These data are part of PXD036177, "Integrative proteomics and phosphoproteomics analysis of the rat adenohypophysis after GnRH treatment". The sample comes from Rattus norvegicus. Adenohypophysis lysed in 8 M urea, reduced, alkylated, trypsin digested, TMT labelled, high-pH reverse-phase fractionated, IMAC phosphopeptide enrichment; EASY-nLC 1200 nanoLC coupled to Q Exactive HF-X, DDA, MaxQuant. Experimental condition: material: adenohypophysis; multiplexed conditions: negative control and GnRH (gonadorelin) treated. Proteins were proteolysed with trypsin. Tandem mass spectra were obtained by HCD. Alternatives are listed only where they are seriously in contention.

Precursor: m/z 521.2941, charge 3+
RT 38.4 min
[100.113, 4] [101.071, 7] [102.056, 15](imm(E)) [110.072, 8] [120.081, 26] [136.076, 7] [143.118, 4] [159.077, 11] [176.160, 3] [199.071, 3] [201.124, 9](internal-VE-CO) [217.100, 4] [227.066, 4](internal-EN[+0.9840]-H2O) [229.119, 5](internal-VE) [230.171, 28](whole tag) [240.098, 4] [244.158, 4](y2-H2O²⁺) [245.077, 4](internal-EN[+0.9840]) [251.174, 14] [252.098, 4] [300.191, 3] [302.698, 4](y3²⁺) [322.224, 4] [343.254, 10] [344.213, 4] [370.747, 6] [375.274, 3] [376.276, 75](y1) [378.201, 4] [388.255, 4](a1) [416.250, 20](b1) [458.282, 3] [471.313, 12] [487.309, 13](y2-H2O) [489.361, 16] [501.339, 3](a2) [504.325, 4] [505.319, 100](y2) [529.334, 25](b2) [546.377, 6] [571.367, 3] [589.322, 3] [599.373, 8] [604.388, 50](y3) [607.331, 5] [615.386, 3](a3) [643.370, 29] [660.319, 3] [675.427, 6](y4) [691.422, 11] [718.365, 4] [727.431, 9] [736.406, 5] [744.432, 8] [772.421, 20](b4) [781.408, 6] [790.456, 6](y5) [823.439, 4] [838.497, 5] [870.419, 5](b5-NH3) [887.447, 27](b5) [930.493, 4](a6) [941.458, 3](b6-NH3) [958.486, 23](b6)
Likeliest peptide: [+229.1629]-WLNEN[+0.9840]AVEK[+229.1629]
Confidence in the match: 99%
Mods: a TMT 6/10/11-plex tag on the N-terminus, deamidation on N5 and a TMT 6/10/11-plex tag on K9
Intensity explained: 62%
Cleavages seen: 7 of 8
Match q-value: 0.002
Protein: Adenosylhomocysteinase (Ahcy, P10760)